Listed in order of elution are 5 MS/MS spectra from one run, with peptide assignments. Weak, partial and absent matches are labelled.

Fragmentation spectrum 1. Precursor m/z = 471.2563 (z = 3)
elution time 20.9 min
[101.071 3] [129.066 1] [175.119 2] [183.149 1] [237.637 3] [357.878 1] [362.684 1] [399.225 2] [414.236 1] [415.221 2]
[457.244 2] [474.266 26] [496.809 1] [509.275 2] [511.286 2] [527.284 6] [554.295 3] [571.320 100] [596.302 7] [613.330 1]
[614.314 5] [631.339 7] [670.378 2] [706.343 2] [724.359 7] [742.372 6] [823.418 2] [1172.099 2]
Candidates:
  TPLSAGSQVPPTTR (0.98)
Chemical formula: C60H102N18O21
Theoretical neutral mass: 1410.7467 Da
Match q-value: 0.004
Peak labels:
101.07  imm(Q)
129.07  internal AG
175.12  y1
237.64  y4^2+
399.23  b4
457.24  y4-17
474.27  y4
509.28  b6-18
527.28  b6
554.30  y5-17
571.32  y5
596.30  b7-18
614.31  b7
724.36  b8-18
742.37  b8

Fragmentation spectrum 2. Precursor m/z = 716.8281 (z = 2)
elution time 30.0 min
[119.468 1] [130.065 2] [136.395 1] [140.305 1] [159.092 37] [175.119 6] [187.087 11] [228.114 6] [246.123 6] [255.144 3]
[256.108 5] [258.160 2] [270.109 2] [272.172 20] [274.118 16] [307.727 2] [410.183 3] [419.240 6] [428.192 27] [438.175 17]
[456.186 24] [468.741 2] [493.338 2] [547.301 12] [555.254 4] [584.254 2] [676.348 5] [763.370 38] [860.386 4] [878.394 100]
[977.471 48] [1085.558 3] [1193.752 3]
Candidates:
  (pyro)-QASWVDSEQFPR (0.99)
Chemical formula: C64H89N17O21
Theoretical neutral mass: 1431.6419 Da
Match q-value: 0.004
Peak labels:
159.09  imm(W)
175.12  y1
246.12  internal SW-28
255.14  y2-17
256.11  internal SW-18
270.11  b3
272.17  y2
274.12  internal SW
419.24  y3
428.19  a4
438.18  b4-18
456.19  b4
547.30  y4
555.25  b5
676.35  y5
763.37  y6
860.39  y7-18
878.39  y7
977.47  y8

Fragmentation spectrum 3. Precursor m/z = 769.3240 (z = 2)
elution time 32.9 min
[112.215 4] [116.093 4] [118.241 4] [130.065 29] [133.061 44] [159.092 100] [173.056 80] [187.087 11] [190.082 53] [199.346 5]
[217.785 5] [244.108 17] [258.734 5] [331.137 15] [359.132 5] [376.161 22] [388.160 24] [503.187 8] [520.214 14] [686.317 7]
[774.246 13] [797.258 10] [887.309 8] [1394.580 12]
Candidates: no confident match

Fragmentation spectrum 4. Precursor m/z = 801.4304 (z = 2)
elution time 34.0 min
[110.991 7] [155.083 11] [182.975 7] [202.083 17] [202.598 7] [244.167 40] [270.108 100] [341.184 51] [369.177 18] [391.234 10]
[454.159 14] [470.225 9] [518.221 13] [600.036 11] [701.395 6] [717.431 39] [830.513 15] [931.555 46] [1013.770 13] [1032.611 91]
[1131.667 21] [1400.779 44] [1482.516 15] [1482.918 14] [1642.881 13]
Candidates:
  SNPGDVTTILVNFPK (0.99)
Chemical formula: C72H116N18O23
Theoretical neutral mass: 1600.8461 Da
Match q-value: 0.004
Peak labels:
155.08  internal PG
202.08  b2
244.17  y2
270.11  internal PGD
369.18  internal PGDV
391.23  y3
454.16  b5-17
470.23  internal PGDVT
717.43  y6
830.51  y7
931.56  y8
1032.61  y9
1131.67  y10
1400.78  y13

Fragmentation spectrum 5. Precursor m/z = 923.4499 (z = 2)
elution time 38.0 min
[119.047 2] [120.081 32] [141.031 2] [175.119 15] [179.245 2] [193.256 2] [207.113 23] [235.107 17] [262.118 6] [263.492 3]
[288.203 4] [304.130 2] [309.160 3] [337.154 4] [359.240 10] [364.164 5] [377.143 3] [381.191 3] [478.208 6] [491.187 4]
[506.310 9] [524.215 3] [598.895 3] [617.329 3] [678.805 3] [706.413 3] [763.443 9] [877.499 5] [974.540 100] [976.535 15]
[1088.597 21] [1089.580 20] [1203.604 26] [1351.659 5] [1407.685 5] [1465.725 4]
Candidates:
  SFFGGFDNPNGSLFAIR (0.99)
Chemical formula: C86H120N22O24
Theoretical neutral mass: 1844.8846 Da
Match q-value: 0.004
Peak labels:
120.08  imm(F)
175.12  y1
207.11  a2
235.11  b2
262.12  internal FGG
288.20  y2
359.24  y3
364.16  b3-18
377.14  internal FDN
478.21  b5-18
506.31  y4
706.41  y6
763.44  y7
877.50  y8
974.54  y9
1088.60  y10
1203.60  y11
1407.69  y13

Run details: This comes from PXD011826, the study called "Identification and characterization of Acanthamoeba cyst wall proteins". The sample under study is from Acanthamoeba castellanii str. Neff. Sample conditions: strain: Neff; material: purified mature cyst walls. Proteolytic enzyme: trypsin.